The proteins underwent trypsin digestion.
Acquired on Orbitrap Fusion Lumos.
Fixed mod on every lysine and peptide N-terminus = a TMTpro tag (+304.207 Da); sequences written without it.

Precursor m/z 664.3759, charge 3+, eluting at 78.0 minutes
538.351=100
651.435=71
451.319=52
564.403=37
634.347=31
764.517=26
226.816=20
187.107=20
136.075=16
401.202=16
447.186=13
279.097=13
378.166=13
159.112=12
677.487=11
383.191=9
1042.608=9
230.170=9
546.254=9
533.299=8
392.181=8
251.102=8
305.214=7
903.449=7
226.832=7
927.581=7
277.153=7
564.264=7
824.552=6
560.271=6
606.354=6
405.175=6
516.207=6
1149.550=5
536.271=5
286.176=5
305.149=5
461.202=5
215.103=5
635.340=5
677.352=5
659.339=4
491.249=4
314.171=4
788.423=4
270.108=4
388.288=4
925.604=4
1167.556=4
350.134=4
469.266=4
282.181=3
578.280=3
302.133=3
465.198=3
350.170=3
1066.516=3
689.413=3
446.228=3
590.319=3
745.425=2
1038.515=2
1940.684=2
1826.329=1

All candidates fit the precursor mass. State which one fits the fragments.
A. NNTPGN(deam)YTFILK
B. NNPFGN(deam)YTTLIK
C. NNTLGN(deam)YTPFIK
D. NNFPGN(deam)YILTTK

Answer A: NNTPGN(deam)YTFILK. Match counts for b and y ions: 11 for A, 4 for B, 4 for C and 2 for D.

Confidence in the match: 0.99
Fragment matches: 136.075 is imm(Y), 270.108 is PGN(deam) internal, 305.214 is intact tag, 451.319 is y1, 533.299 is b2, 564.403 is y2, 606.354 is a3, 634.347 is b3, 677.487 is y3, 788.423 is b5, 824.552 is y4, 903.449 is b6, 925.604 is y5, 1038.515 is a7, 1066.516 is b7, 1149.550 is b8-H2O, 1167.556 is b8